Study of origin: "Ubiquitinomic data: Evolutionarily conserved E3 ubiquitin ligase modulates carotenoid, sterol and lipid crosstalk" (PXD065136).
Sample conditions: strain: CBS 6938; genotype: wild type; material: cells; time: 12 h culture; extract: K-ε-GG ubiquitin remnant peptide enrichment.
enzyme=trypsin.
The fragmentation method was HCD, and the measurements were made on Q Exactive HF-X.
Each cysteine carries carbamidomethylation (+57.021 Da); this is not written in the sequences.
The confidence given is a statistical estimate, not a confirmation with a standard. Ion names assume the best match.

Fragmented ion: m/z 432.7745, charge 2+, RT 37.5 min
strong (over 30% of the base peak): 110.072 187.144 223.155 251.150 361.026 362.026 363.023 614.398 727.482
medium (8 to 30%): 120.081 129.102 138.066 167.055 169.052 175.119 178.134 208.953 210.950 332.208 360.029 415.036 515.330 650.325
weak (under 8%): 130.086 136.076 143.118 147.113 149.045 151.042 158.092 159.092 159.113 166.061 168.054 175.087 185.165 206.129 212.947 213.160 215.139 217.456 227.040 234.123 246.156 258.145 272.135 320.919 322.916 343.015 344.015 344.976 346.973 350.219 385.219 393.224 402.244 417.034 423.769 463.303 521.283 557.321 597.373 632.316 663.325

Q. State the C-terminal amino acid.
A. Arginine (R)

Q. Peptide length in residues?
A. Number of residues: 7.

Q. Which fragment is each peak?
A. 175.119 [y1], 402.244 [y3], 515.330 [y4], 614.398 [y5], 727.482 [y6], 251.150 [b2], 350.219 [b3], 463.303 [b4], 158.092 [y1-17], 272.135 [y2-17], 385.219 [y3-17], 597.373 [y5-17], 332.208 [b3-18], 223.155 [a2], 423.769 [prec-18^2+], 185.165 [int. LV-28], 213.160 [int. LV], 110.072 [Imm-H]

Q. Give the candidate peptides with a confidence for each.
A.
1. HLVLLNR, secure

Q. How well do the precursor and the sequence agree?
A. Theory gives m/z 432.7743; the error is then +0.4 ppm.